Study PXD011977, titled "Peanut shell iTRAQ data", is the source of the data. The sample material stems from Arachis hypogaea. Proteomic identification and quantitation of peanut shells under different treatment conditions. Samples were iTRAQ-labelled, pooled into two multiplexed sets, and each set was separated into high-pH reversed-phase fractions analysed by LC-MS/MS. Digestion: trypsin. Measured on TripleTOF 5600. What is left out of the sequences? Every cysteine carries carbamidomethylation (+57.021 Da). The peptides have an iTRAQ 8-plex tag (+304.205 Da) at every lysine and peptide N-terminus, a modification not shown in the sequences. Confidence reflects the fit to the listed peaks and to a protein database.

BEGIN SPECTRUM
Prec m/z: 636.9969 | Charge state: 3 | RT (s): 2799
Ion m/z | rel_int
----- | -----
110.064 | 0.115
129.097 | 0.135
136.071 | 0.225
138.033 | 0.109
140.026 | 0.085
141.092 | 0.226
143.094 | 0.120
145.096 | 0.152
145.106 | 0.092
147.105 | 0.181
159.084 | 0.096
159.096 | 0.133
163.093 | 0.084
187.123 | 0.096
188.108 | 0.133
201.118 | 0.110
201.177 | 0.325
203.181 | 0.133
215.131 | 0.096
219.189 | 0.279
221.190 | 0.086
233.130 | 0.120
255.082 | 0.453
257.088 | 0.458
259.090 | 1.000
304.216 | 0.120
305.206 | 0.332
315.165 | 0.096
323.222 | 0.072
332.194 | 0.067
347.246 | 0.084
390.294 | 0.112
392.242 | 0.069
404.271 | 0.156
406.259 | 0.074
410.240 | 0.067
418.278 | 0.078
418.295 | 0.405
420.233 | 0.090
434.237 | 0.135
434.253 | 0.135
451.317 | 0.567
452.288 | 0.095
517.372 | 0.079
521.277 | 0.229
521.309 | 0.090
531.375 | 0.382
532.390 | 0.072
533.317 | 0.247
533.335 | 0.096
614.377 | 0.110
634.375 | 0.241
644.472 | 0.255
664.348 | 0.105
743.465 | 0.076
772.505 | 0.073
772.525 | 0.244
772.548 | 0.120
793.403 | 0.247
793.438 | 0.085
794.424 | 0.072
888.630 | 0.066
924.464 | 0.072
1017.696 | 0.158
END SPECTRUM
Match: EVMEMLEEYK - 90%
Calculated monoisotopic mass: 1907.9834 Da
Error: -7.6 ppm
Backbone bonds with an ion: 5 of 9
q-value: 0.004
From protein: Signal recognition particle 54 kDa protein (Ahy_B05g074560, A0A444YZJ2)
Position in protein: 414-423
Protein's organism: Arachis hypogaea
Order not shown by the fragments: M3-E4, M5-E8
What each peak is:
* 451.317 = y1
* 533.317 = b2
* 793.403 = b4
* 434.253 = b1
* 614.377 = y2
* 406.259 = a1